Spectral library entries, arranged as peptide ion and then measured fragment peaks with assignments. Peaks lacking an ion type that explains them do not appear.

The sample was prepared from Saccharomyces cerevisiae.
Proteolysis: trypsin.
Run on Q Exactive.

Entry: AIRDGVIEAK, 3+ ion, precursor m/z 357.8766
84.0449 8 immonium E-H2O
84.0811 33 immonium K-NH3
86.0968 100 immonium L/I
88.0397 11 immonium D
102.0552 7 immonium E
112.0871 4 immonium R-NH3
129.1021 70 y1-H2O+
130.0861 19 y1-NH3+
147.1124 33 y1+
157.0968 10 internal GV
157.1330 11 a2+
185.1643 10 internal VI-CO
200.1392 5 y2-H2O+
201.1228 16 y2-NH3+
213.1592 3 internal VI
218.1494 28 y2+
230.6412 4 y4++
243.1336 6 internal IE
272.1339 3 internal RD
329.1817 23 y3-H2O+
347.1915 10 y3+
444.2513 5 y8++
460.2758 19 y4+
500.7914 6 y9++
513.2740 19 b5+
584.3498 16 a6+
612.3442 20 b6+
Estimated confidence: near certain, 99%